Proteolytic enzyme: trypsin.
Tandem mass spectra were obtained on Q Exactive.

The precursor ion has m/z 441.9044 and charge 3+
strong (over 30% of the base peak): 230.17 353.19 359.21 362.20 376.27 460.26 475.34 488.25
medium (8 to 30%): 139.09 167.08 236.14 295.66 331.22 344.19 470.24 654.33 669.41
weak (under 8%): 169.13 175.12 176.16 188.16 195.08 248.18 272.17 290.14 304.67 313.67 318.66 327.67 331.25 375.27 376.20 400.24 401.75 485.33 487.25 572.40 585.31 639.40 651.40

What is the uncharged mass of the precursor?
Applying (m/z − 1.00728) × 3 yields 1322.691 Da.

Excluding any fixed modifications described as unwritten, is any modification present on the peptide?
Yes. Reportable: a TMT 6/10/11-plex tag on the N-terminus, phosphorylation on S4 and a TMT 6/10/11-plex tag on K7.

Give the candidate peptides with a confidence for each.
{"(+229.16)-EEPS(+79.97)PVK(+229.16)": "99%"}

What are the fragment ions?
376.27 y1; 475.34 y2; 572.40 y3; 359.21 b1; 488.25 b2; 585.31 b3; 470.24 b2-H2O; 654.33 b4-H3PO4; 331.22 a1; 460.26 a2; 230.17 intact tag

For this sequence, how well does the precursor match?
The theoretical m/z is 441.9036, which gives an error of +1.9 ppm.

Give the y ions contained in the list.
y1, y2 and y3.

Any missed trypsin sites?
Zero missed sites.

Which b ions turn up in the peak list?
b1, b2 and b3.